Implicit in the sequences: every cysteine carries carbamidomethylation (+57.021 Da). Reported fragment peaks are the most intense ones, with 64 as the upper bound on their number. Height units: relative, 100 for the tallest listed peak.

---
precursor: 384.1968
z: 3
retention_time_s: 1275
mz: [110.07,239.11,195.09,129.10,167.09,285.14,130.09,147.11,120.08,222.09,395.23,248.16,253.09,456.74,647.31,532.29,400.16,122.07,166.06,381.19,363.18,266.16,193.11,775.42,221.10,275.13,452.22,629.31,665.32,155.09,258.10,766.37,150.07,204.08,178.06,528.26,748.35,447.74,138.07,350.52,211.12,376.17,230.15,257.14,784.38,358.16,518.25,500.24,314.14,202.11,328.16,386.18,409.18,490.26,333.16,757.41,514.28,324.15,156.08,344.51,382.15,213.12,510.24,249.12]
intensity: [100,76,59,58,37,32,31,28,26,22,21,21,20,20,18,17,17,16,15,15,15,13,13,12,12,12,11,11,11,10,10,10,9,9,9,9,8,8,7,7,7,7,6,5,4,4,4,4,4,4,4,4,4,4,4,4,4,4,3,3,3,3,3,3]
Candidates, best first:
1) THHKDHFTK - 0.99
Mods: none
Precursor error: +0.5 ppm
Cleavages seen: 8 of 8
Organism: Homo sapiens
Residues the ladder does not order: none
Matched peaks: {"Imm-H": 110.07, "Imm-F": 120.08, "y1-H2O": 129.10, "y1-NH3": 130.09, "y1": 147.11, "a2": 211.12, "b2-H2O": 221.10, "y2-H2O": 230.15, "b2": 239.11, "y2": 248.16, "internal-FT": 249.12, "internal-DH": 253.09, "internal-HF-CO": 257.14, "internal-HK": 266.16, "internal-HH": 275.13, "internal-HF": 285.14, "y8 3+": 350.52, "b3-H2O": 358.16, "b3": 376.17, "internal-HKD": 381.19, "internal-HFT": 386.18, "y3": 395.23, "internal-DHF": 400.16, "y7-H2O 2+": 447.74, "b7 2+": 452.22, "y7 2+": 456.74, "y4-H2O": 514.28, "internal-HHKD": 518.25, "internal-KDHF": 528.26, "y4": 532.29, "y5-H2O": 629.31, "y5": 647.31, "y6-H2O": 757.41, "y6": 775.42}

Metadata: Sample organism: Homo sapiens. Fragmentation = HCD.